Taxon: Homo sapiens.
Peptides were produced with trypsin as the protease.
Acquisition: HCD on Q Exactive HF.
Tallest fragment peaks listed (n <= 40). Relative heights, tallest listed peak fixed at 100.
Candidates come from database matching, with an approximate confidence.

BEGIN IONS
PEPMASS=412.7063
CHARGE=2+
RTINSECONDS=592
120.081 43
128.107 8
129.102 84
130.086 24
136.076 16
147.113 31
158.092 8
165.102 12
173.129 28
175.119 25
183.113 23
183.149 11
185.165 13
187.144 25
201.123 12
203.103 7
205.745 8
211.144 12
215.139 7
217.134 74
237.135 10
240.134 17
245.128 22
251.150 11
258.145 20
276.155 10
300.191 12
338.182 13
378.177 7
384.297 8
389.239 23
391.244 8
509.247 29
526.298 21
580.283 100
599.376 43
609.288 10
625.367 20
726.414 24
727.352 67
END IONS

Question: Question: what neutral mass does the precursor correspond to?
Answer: The m/z less the proton mass (1.00728), all multiplied by 2, is 823.398 Da.

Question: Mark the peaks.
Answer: 580.283 y6, 217.134 a2, 727.352 y7, 120.081 imm. F, 509.247 y5, 175.119 y1, 245.128 b2, 136.076 imm. Y, 338.182 y2, 158.092 y1-NH3, 378.177 y3-NH3

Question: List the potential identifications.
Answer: PFAGGGYR - confident

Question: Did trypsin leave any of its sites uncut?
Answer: No missed sites.